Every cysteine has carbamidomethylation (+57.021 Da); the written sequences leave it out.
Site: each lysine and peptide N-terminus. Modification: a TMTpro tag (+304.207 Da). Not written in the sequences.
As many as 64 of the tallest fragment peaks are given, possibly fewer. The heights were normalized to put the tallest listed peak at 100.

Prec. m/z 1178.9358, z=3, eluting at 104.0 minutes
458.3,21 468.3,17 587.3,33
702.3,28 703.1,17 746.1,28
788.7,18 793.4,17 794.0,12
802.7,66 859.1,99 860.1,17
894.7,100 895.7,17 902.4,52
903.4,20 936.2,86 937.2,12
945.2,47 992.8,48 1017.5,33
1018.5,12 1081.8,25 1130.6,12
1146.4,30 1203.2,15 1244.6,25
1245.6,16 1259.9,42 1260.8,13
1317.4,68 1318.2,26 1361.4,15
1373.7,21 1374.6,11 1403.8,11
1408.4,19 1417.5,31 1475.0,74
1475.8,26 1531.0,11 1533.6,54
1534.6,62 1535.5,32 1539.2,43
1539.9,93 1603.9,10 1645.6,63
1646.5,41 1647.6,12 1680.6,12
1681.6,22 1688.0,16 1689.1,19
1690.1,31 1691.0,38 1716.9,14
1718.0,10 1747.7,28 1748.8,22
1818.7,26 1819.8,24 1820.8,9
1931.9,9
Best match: YPNKYESIIATLCENLDSLDEPDAR
Confidence: near certain, 99%
Could also be: none
Modified residues: only the fixed ones | Molecular formula: C142[13C]14H246N34[15N]4O52S | Mass error: +0.3 ppm | Matched intensity: 69% | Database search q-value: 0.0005 | Source protein: AP-2 complex subunit beta (AP2B1, P63010) | Residues the ladder does not order: P2-E6, S18-L19, P22-D23, A24-R25
Identified fragments: y(4) = 458.3, b(1) = 468.3, y(5) = 587.3, y(6) = 702.3, b(7)^2 = 746.1, b(8)^2 = 802.7, b(9)^2 = 859.1, b(10)^2 = 894.7, y(8) = 902.4, y(8) M+1 = 903.4, b(11)^2 = 945.2, b(12)-18^2 = 992.8, y(9) = 1017.5, y(9) M+1 = 1018.5, b(13)^2 = 1081.8, y(10) = 1130.6, b(14)^2 = 1146.4, b(15)^2 = 1203.2, y(11) = 1244.6, y(11) M+1 = 1245.6, b(16)^2 = 1259.9, b(17)^2 = 1317.4, y(12) = 1373.7, y(12) M+1 = 1374.6, b(6) = 1403.8, b(19)-18^2 = 1408.4, b(19)^2 = 1417.5, b(20)^2 = 1475.0, y(13) = 1533.6, y(24)^2 = 1534.6, b(21)^2 = 1539.2, b(8) = 1603.9, b(23)^2 = 1645.6, b(9) = 1716.9, b(9) M+1 = 1718.0, y(15) = 1747.7, y(15) M+1 = 1748.8, y(16) = 1818.7, y(16) M+1 = 1819.8, y(17) = 1931.9

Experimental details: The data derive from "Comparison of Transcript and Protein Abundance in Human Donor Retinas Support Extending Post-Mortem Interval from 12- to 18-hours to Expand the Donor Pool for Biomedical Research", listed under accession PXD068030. The sample was prepared from Homo sapiens. Recorded for this sample: material: retina (macular punch inferior to fovea); mixed in multiplex: post-mortem interval 12 h and 18 h, 7 donors; fraction: high pH fraction 30% acetonitrile. The protein sample was treated with trypsin for digestion. Acquired on Orbitrap Eclipse with CID. Expect fragment mass errors of up to 0.5 m/z.